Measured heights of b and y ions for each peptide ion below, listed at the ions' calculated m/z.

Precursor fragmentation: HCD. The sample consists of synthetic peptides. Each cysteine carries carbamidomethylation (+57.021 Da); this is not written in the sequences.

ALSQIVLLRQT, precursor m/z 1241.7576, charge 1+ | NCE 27
400.219 16 b(4)
404.225 11 y(3)
513.303 28 b(5)
517.309 21 y(4)
612.372 59 b(6)
725.456 49 b(7)
838.540 42 b(8)
994.641 100 b(9)
1122.699 100 b(10)

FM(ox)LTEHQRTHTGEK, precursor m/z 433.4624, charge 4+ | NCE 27
147.113 18 y(1)
217.616 1 y(4)++
295.111 14 b(2)
333.177 7 y(3)
336.669 1 y(6)++
365.188 16 y(9)+++
408.195 8 b(3)
408.202 8 y(10)+++
414.720 7 y(7)++
433.208 20 b(10)+++
434.225 31 y(4)
441.885 30 y(11)+++
478.749 24 y(8)++
479.580 100 y(12)+++
485.898 3 b(12)+++
509.243 2 b(4)
528.591 41 y(13)+++
528.912 38 b(13)+++
530.256 3 b(8)++
547.279 28 y(9)++
571.283 3 y(5)
611.800 28 y(10)++
649.309 2 b(10)++
662.324 71 y(11)++
672.331 4 y(6)
718.866 10 y(12)++
728.344 3 b(12)++

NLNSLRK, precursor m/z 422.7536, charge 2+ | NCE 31
147.113 3 y(1)
228.134 16 b(2)
252.169 1 y(4)++
303.214 3 y(2)
309.190 7 y(5)++
342.177 2 b(3)
365.732 14 y(6)++
416.298 5 y(3)
503.330 27 y(4)
617.373 100 y(5)
698.394 2 b(6)
730.457 7 y(6)

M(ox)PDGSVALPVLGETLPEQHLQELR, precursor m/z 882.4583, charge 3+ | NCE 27
175.119 10 y(1)
245.095 12 b(2)
288.203 10 y(2)
360.122 7 b(3)
398.227 2 y(6)++
417.144 6 b(4)
417.246 5 y(3)
462.257 2 y(7)++
504.176 8 b(5)
545.304 10 y(4)
575.304 55 y(9)++
603.244 9 b(6)
631.846 10 y(10)++
658.388 9 y(5)
674.281 13 b(7)
682.370 7 y(11)++
746.891 2 y(12)++
775.402 13 y(13)++
787.365 39 b(8)
795.447 10 y(6)
831.944 14 y(14)++
923.506 5 y(7)
930.005 89 y(16)++
983.487 16 b(10)
986.547 22 y(17)++
994.493 2 b(19)++
1022.065 28 y(18)++
1052.548 5 y(8)
1071.599 13 y(19)++
1096.571 7 b(11)
1115.115 3 y(20)++
1143.626 9 y(21)++
1149.601 100 y(9)
1153.592 1 b(12)
1201.140 6 y(22)++
1236.128 1 b(23)++
1249.666 3 y(23)++
1262.685 11 y(10)
1363.733 7 y(11)
1492.775 2 y(12)
1496.766 2 b(15)
1549.797 10 y(13)
1662.881 3 y(14)
1859.002 3 y(16)

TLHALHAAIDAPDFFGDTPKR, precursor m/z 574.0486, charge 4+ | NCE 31
175.119 25 y(1)
215.139 27 b(2)
337.185 35 y(6)++
337.193 35 b(6)++
352.198 8 b(3)
372.711 38 b(7)++
393.865 7 y(10)+++
400.267 21 y(3)
408.230 34 b(8)++
410.719 27 y(7)++
423.235 6 b(4)
501.314 37 y(4)
522.285 42 b(10)++
557.804 54 b(11)++
590.293 64 y(10)++
616.341 21 y(5)
625.812 21 y(11)++
663.844 36 b(13)++
673.363 100 y(6)
673.378 100 b(6)
683.325 10 y(12)++
693.685 8 y(19)+++
815.452 21 b(8)
820.431 44 y(7)
967.500 10 y(8)
1114.600 8 b(11)
1179.579 20 y(10)

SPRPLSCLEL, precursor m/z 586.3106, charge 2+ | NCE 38
132.102 39 y(1)
261.145 5 y(2)
276.169 8 b(5)++
319.685 3 b(6)++
341.193 20 b(3)
399.700 6 b(7)++
551.330 24 b(5)
638.362 30 b(6)
798.393 100 b(7)
911.477 30 b(8)
1040.519 14 b(9)

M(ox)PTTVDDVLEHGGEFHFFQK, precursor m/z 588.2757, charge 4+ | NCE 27
245.095 74 b(2)
346.143 15 b(3)
411.865 37 y(10)+++
422.240 17 y(3)
427.221 77 y(6)++
447.191 16 b(4)
492.574 31 y(12)+++
525.597 70 y(13)+++
546.259 17 b(5)
548.764 54 y(9)++
563.939 18 y(14)+++
569.308 21 y(4)
594.598 24 b(16)+++
602.281 91 y(15)+++
617.294 100 y(10)++
635.304 62 y(16)+++
668.987 31 y(17)+++
681.815 68 y(11)++
702.669 23 y(18)+++
735.020 69 y(19)+++
738.357 68 y(12)++
749.330 33 b(14)++
776.313 55 b(7)
875.382 35 b(8)
902.918 62 y(15)++
952.452 51 y(16)++
1002.976 38 y(17)++

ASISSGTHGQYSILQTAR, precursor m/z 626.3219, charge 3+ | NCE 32
159.076 23 b(2)
175.119 14 y(1)
347.204 8 y(3)
359.193 10 b(4)
475.262 21 y(4)
588.346 24 y(5)
637.336 27 y(11)++
701.430 11 y(6)
716.371 10 y(13)++
759.887 16 y(14)++
788.462 17 y(7)
803.403 100 y(15)++
859.945 24 y(16)++
951.526 13 y(8)
1136.606 21 y(10)